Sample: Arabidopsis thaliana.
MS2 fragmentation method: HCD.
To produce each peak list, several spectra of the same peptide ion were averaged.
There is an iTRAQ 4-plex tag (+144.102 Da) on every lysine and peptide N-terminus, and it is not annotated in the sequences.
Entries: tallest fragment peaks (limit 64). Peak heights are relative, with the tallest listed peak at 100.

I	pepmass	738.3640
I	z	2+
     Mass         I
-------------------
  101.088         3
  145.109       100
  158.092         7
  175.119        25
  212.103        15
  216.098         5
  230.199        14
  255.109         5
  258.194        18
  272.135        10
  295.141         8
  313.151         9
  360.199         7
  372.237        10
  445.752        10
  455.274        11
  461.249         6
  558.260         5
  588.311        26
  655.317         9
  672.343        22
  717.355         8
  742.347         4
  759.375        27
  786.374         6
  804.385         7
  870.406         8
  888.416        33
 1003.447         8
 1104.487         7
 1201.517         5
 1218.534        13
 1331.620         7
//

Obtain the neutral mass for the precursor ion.
It comes to 1474.713 Da, via (m/z − 1.00728) × 2.

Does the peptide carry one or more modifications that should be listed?
None.

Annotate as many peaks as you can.
175.119: y1 | 360.199: y3 | 461.249: y4 | 672.343: y6 | 759.375: y7 | 888.416: y8 | 1003.447: y9 | 1104.487: y10 | 1218.534: y11 | 258.194: b1 | 372.237: b2 | 588.311: b4 | 717.355: b5 | 804.385: b6 | 158.092: y1-17 | 272.135: y2-17 | 558.260: y5-17 | 655.317: y6-17 | 742.347: y7-17 | 870.406: y8-18 | 1201.517: y11-17 | 455.274: b3-18 | 786.374: b6-18 | 230.199: a1 | 212.103: PN internal | 216.098: NT internal | 295.141: PNT-18 internal | 313.151: PNT internal | 145.109: intact tag

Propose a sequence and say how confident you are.
1. INTDESPNTANR (0.99)

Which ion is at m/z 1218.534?
At m/z 1218.534 the ion is y11, which denotes the last 11 residues (NTDESPNTANR), charge 1+.

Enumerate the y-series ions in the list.
y1, y3, y4, y6, y7, y8, y9, y10 and y11.

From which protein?
Thioredoxin M4, chloroplastic (At3g15360, Q9SEU6), residues 142 to 153.

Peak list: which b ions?
b1, b2, b4, b5 and b6.